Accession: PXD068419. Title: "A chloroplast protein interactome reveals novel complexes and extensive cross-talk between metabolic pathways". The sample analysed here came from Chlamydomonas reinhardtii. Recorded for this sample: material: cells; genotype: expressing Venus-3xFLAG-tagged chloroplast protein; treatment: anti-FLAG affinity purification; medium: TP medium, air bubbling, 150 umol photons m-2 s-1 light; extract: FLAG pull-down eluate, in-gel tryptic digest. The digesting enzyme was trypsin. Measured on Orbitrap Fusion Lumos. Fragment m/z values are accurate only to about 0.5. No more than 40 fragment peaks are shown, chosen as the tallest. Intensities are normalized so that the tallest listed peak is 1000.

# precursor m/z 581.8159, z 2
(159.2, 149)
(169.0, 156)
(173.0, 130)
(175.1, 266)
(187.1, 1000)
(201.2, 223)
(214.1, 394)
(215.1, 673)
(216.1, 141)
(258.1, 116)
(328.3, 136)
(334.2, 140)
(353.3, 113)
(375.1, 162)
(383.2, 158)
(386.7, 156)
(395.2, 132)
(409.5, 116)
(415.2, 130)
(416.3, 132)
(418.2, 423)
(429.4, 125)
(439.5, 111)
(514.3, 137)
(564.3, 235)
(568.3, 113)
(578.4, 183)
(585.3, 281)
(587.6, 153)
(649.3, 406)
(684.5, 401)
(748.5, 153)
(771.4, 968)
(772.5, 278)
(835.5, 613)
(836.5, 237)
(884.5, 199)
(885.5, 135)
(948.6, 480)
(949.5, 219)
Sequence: DVISVAM[Oxidation]KQR
ID confidence: very high, 99%
Modified residues: oxidation on M7 | Molecular formula: C48H87N15O16S | Theoretical neutral mass: 1161.6176 Da | Explained intensity: 51% | Bonds covered: 6 of 9 | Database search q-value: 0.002 | From protein: Small ribosomal subunit protein uS4c (rps4, P48270) | Species: Chlamydomonas reinhardtii | Neutral mass: 1161.617 Da
Labelled peaks: 187.1 -> a2 | 215.1 -> b2 | 835.5 -> y7 | 948.6 -> y8 | 418.2 -> y7²⁺ | 649.3 -> y5 | 585.3 -> b6 | 175.1 -> y1 | 836.5 -> y7 iso1 | 949.5 -> y8 iso1 | 578.4 -> y4 | 748.5 -> y6 | 514.3 -> b5 | 328.3 -> b3 | 415.2 -> b4